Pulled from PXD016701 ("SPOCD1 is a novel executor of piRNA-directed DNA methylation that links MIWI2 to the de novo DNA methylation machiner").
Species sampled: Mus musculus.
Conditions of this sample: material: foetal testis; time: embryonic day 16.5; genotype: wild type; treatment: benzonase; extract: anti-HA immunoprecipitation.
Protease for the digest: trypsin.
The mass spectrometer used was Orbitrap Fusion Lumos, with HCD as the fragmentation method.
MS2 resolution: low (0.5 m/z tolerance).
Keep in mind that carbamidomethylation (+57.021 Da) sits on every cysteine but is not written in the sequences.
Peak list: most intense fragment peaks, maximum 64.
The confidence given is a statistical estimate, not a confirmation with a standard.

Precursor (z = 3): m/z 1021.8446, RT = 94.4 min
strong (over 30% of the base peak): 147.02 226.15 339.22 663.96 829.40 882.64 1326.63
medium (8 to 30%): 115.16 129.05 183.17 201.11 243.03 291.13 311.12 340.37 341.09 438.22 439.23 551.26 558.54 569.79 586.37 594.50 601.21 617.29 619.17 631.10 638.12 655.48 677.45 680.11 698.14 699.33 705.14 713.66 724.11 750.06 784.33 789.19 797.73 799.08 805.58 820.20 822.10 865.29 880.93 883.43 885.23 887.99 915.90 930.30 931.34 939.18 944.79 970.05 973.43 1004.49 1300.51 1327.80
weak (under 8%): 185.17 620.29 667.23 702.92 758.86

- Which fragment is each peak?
  129.05  y1-H2O+
147.02  y1+
311.12  a3+
339.22  b3+
551.26  b5-H2O+
617.29  y5+
663.96  y12++
698.14  b6+
713.66  y13++
829.40  y7+
882.64  y16++
930.30  y8+ or y17-H2O++
939.18  y17++
973.43  b26+++
1300.51  b11+
1326.63  y12+
1327.80  y12+ iso1

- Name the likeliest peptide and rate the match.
  (-17.03)-QKVTEECEEAIPQLVPIGETPDKENVK
Confidence: confident

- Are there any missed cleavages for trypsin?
  2 skipped, after K2 and K23.

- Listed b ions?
  b3, b6, b11 and b26.